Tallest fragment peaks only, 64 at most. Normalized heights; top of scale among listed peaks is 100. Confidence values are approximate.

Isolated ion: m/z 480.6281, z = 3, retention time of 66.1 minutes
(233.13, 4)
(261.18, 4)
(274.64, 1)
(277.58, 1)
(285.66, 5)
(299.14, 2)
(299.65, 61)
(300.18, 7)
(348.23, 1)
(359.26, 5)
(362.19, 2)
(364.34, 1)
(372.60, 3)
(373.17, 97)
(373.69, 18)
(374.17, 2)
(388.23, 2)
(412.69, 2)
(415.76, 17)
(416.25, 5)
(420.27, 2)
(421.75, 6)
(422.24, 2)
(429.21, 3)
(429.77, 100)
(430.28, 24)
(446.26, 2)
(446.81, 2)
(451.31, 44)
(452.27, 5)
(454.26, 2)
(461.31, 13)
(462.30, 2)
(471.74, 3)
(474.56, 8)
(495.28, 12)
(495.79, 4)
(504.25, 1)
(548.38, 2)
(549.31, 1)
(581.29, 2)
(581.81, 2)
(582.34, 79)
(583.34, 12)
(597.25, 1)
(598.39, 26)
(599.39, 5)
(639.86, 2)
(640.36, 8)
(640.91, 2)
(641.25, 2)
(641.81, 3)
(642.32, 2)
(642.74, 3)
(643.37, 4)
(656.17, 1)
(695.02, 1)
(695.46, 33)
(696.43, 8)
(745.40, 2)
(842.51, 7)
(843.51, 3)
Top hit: (+304.21)-GVHFLMK(+304.21), 99%
Modified residues: a TMTpro tag on the N-terminus and a TMTpro tag on K7 | Monoisotopic mass: 1438.8616 Da | Precursor mass error: +0.6 ppm | Protein: Dihydrolipoyl dehydrogenase (KY5_0322, A0A291Q0T0) | Taxon: Streptomyces formicae | Observed mass: 1438.862 Da | Order not fixed by the main ion series: G1-V2
Peak identities: {"b3^2": 299.65, "b4^2": 373.17, "y4^2": 421.75, "b5^2": 429.77, "y1": 451.31, "y1 M+1": 452.27, "b2": 461.31, "b2 M+1": 462.30, "parent-18^3": 474.56, "b6^2": 495.28, "y2": 582.34, "y2 M+1": 583.34, "b3": 598.39, "b3 M+1": 599.39, "y3": 695.46, "y3 M+1": 696.43, "b4": 745.40, "y4": 842.51, "y4 M+1": 843.51}

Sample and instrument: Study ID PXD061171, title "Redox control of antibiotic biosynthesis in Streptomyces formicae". In terms of species, the sample is from Streptomyces formicae. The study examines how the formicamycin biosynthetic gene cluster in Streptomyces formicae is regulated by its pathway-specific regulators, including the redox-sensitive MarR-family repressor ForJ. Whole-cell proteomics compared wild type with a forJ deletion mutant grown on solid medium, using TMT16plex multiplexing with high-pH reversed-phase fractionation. Sample details: material: whole-cell biomass; medium: SFM agar; time: 5 days growth. Protein digestion was performed with trypsin. For these measurements the instrument was Orbitrap Eclipse and fragmentation was done by CID. Low-resolution MS/MS; allow 0.5 m/z on fragment masses.